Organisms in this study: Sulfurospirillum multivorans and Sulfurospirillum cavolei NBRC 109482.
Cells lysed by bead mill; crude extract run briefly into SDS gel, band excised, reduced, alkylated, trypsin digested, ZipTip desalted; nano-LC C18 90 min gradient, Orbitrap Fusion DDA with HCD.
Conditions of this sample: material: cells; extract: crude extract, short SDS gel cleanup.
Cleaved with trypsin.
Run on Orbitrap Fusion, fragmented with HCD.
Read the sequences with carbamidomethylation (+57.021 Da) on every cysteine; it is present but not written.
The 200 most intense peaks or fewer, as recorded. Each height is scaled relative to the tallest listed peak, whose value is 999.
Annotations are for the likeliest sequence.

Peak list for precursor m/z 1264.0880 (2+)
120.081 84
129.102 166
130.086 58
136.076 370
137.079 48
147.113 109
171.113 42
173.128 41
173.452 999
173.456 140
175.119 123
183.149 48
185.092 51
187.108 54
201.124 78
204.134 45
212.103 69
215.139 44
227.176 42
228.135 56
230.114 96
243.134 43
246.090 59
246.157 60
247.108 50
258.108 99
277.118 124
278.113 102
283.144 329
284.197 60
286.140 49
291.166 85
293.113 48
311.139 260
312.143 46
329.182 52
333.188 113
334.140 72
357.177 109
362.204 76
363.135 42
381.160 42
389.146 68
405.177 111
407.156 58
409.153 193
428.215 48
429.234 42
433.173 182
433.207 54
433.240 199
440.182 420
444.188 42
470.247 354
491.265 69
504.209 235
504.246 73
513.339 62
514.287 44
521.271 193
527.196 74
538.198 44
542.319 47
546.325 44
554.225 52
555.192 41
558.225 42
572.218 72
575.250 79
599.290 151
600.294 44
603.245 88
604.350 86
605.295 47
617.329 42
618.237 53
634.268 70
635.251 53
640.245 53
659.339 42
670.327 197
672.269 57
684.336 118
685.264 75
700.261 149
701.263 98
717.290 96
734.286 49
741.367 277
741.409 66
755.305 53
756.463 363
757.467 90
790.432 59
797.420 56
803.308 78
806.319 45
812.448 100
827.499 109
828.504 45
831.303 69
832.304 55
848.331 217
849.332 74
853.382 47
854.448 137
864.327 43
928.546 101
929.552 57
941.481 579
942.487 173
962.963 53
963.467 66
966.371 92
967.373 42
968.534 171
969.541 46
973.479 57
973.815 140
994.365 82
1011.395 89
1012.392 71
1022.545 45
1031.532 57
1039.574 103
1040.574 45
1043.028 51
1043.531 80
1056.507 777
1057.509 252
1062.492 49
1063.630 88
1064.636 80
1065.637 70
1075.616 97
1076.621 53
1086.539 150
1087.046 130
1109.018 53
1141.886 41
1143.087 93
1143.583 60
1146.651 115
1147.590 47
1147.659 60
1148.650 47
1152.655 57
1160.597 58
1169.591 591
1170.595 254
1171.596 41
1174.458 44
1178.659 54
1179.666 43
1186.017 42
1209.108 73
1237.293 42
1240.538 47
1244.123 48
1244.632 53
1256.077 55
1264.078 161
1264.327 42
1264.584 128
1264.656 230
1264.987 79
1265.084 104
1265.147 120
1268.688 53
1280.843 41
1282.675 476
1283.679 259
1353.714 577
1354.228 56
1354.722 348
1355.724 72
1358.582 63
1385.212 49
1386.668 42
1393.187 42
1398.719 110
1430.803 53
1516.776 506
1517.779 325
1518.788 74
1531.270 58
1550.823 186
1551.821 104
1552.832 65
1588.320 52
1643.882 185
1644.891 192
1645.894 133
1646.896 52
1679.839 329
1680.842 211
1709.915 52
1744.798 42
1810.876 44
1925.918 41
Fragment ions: 175.12 y1 +R, 246.16 y2 +A, 333.19 y3 +S, 470.25 y4 +H, 599.29 y5 +E, 670.33 y6 +A, 741.37 y7 +A, 854.45 y8 +L, 941.48 y9 +S, 1056.51 y10 +D, 1169.59 y11 +I, 1282.68 y12 +L, 1353.71 y13 +A, 1516.78 y14 +Y, 1679.84 y15 +Y, 1810.88 y16 +M, 962.96 y17(2+) +N, 1109.02 y19(2+) +EY, 311.14 b2 +YF, 440.18 b3 +E, 603.25 b4 +Y, 717.29 b5 +N, 848.33 b6 +M, 1011.40 b7 +Y, 1174.46 b8 +Y, 1358.58 b10 +AL, 700.26 b5-NH3, 831.30 b6-NH3, 994.37 b7-NH3, 283.14 a2, 575.25 a4, 1264.08 parent(2+), 173.13 internal-SL-CO, 201.12 internal-SL, 227.18 internal-LI, 246.09 internal-NM, 277.12 internal-FE, 278.11 internal-YN, 293.11 internal-EY, 389.15 internal-EYN-H2O, 407.16 internal-EYN, 409.15 internal-YNM, 429.23 internal-LIDS, 538.20 internal-EYNM, 554.23 internal-FEYN, 572.22 internal-YNMY, 120.08 immonium F, 136.08 immonium Y, 137.08 immonium Y iso1, 312.14 b2 iso1, 600.29 y5 iso1, 701.26 b5-NH3 iso1, 832.30 b6-NH3 iso1, 849.33 b6 iso1, 942.49 y9 iso1, 963.47 y17(2+) iso1, 1012.39 b7 iso1, 1057.51 y10 iso1, 1170.60 y11 iso1, 1171.60 y11 iso2, 1264.58 parent(2+) iso1, 1265.08 parent(2+) iso2, 1283.68 y12 iso1, 1354.72 y13 iso1, 1355.72 y13 iso2, 1517.78 y14 iso1, 1518.79 y14 iso2, 1680.84 y15 iso1
Best hit: YFEYNMYYALIDSLAAEHSAR
Certainty: 0.99
Chemical formula: C116H163N27O35S | Theoretical neutral mass: 2526.1526 Da | Backbone bonds with an ion: 19 of 20 | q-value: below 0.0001